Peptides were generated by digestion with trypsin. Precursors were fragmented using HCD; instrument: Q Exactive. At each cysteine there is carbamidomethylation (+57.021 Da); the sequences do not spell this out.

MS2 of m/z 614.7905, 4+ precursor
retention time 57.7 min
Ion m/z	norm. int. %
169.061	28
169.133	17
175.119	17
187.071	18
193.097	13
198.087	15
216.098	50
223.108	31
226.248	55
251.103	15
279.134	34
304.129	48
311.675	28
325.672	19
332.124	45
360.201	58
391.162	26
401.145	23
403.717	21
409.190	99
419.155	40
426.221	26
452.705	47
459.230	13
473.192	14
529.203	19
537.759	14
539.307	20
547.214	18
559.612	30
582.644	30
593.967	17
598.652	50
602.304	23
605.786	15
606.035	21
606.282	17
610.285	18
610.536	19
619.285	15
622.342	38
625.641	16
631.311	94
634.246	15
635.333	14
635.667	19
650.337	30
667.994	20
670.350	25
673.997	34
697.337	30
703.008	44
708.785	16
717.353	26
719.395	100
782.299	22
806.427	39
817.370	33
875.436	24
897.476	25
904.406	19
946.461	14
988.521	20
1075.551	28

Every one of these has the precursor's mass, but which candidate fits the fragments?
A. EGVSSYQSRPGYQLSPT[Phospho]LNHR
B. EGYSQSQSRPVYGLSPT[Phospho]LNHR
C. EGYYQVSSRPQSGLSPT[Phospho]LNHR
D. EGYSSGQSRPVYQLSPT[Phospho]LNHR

Option B: EGYSQSQSRPVYGLSPT[Phospho]LNHR. The number of matched b and y ions is 8 for A, 18 for B, 10 for C and 10 for D.

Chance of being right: 0.99
Peak annotations: 169.061 (b2-H2O) | 175.119 (y1) | 187.071 (b2) | 198.087 (internal-SQ-H2O) | 216.098 (internal-SQ) | 223.108 (internal-YS-CO) | 251.103 (internal-YS) | 311.675 (y5-H3PO4++) | 332.124 (b3-H2O) | 360.201 (y6-H3PO4++) | 403.717 (y7-H3PO4++) | 409.190 (y6++) | 419.155 (b4-H2O) | 426.221 (y3) | 452.705 (y7++) | 459.230 (internal-SQSR) | 537.759 (y9++) | 539.307 (y4) | 547.214 (b5-H2O) | 559.612 (y14+++) | 602.304 (y15+++) | 610.285 (b11++) | 610.536 (p-NH3++++) | 619.285 (y10++) | 622.342 (y5-H3PO4) | 631.311 (y16+++) | 634.246 (b6-H2O) | 673.997 (y17+++) | 703.008 (y18+++) | 717.353 (y12++) | 719.395 (y6-H3PO4) | 806.427 (y7-H3PO4) | 817.370 (y6) | 897.476 (y16-H3PO4++) | 904.406 (y7) | 946.461 (y16++)